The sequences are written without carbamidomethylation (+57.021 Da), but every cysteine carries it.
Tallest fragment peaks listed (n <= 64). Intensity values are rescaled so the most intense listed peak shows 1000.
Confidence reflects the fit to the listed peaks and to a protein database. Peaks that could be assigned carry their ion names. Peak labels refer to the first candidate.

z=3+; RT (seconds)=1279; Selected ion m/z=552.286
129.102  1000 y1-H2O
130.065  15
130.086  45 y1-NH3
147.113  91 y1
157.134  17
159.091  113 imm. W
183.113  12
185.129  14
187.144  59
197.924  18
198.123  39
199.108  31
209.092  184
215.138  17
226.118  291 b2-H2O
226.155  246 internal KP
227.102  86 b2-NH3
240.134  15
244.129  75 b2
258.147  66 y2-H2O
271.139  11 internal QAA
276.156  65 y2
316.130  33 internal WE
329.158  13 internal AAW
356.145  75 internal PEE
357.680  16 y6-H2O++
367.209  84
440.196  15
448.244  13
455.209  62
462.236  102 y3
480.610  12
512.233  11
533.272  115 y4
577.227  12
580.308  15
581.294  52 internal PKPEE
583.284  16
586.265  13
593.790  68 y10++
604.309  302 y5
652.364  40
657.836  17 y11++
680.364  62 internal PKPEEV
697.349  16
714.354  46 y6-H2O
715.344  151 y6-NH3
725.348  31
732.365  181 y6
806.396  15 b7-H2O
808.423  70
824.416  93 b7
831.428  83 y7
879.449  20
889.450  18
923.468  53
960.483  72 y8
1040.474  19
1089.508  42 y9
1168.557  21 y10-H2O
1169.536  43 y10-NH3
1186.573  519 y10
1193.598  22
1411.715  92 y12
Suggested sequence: DKPKPEEVQAAWEK, probability 99%
Formula: C74H115N19O24; Share of listed intensity explained: 82%; Bond coverage: 12 of 13; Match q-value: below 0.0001; Protein's organism: Sordaria macrospora; Order taken from the database: D1-K2

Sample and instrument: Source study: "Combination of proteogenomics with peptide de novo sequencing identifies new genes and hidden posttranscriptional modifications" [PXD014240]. The sample was sourced from Sordaria macrospora. Sample conditions: strain: R19027 (wild type); genotype: wild type; genome: PRJNA391581; material: mycelium; time: 7 days; medium: BMM liquid medium; method: trypsin digestion, pH 8. The sample was digested using trypsin.